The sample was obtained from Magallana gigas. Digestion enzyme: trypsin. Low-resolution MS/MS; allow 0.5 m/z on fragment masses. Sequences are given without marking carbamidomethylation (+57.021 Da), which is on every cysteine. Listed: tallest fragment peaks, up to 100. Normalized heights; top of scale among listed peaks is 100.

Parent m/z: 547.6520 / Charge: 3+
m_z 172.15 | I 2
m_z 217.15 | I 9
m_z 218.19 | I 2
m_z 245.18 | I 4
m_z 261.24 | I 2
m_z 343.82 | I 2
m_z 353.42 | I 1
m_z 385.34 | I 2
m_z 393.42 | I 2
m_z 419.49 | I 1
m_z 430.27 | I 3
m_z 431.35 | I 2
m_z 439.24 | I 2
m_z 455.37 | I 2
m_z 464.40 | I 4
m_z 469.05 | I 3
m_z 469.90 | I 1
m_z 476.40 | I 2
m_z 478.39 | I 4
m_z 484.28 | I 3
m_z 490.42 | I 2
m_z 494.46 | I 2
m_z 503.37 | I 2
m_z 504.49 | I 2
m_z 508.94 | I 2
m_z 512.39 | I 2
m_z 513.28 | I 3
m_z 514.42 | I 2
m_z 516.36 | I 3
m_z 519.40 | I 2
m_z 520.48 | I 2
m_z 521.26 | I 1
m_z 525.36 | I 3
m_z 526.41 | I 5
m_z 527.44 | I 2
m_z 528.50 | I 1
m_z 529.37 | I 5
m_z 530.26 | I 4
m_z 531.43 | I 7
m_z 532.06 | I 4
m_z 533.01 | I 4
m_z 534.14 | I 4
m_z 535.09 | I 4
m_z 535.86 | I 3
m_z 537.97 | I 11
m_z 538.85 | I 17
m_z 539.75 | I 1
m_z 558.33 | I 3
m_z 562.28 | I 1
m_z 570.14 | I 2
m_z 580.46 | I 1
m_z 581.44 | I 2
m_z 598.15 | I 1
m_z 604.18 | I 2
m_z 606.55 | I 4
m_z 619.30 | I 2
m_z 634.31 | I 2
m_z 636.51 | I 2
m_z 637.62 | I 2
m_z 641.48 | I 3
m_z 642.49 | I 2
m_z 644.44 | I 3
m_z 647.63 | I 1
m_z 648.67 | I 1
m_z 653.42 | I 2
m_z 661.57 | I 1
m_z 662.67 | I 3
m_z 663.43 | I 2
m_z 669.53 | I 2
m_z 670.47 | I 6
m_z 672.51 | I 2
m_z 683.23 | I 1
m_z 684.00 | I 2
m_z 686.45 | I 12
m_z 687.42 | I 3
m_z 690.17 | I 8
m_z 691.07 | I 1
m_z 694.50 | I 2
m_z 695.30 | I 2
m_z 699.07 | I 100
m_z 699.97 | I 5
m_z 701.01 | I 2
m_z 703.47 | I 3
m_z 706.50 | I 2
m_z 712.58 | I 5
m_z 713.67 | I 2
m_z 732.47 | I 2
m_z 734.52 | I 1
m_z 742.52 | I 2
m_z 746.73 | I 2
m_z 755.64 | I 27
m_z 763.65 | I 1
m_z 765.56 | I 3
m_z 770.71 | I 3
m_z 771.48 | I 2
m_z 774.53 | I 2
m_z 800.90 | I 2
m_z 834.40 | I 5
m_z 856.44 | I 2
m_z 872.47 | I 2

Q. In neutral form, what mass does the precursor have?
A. 1639.934 Da, the result of (m/z minus 1.00728) times 3.

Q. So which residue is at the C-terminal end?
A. K = lysine.

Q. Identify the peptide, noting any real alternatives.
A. MIGKLPESVQQIVAK 99%

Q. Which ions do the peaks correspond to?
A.
217.15: a2
245.18: b2
558.33: y5
686.45: y6
687.42: y6 isotope
690.17: y13-H2O++
699.07: y13++
755.64: y14++
856.44: b8
872.47: y8

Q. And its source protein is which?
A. E3 UFM1-protein ligase 1 (CGI_10010625, K1QBJ7), residues 692 to 706; number of other genes with the same peptide: 2.

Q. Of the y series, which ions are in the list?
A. y5, y6, y8, y13 and y14.

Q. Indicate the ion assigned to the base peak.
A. mz=699.07; ion=y13++; description=the last 13 residues (GKLPESVQQIVAK), charge 2+

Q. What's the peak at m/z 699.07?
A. m/z 699.07 = y13++; the last 13 residues (GKLPESVQQIVAK), charge 2+.